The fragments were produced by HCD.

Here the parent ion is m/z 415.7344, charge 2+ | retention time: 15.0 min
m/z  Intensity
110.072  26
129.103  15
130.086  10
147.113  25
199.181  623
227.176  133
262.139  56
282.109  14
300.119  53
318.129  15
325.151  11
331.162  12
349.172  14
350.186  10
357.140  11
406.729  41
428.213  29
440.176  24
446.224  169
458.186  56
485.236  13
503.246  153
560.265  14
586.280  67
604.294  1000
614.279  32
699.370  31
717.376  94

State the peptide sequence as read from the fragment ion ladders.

Neutral precursor mass: 829.454 Da, from m/z 415.7344 at charge 2+.

y series read C-terminus first; origin at water plus a proton (19.018):
y1 147.113: +128.095 = K
y2 262.139: +115.026 = D
y3 349.172: +87.033 = S
y4 446.224: +97.052 = P
y5 503.246: +57.022 = G
y6 604.294: +101.048 = T
y7 717.376: +113.082 = L/I
From the end of the y ladder to the whole peptide (MH+): 113.09 = L/I

Matched peptide: LITGPSDK. Calculated mass: 829.455 Da. These steps cannot tell L from I.

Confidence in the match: very high
Interpreted peaks:
129.103,y1-H2O
130.086,y1-NH3
147.113,y1
199.181,a2
227.176,b2
262.139,y2
282.109,internal PSD-H2O
300.119,internal PSD
331.162,y3-H2O
349.172,y3
350.186,y7-H2O 2+
357.140,internal GPSD
406.729,p-H2O 2+
428.213,y4-H2O
446.224,y4
485.236,y5-H2O
503.246,y5
586.280,y6-H2O
604.294,y6
699.370,y7-H2O
717.376,y7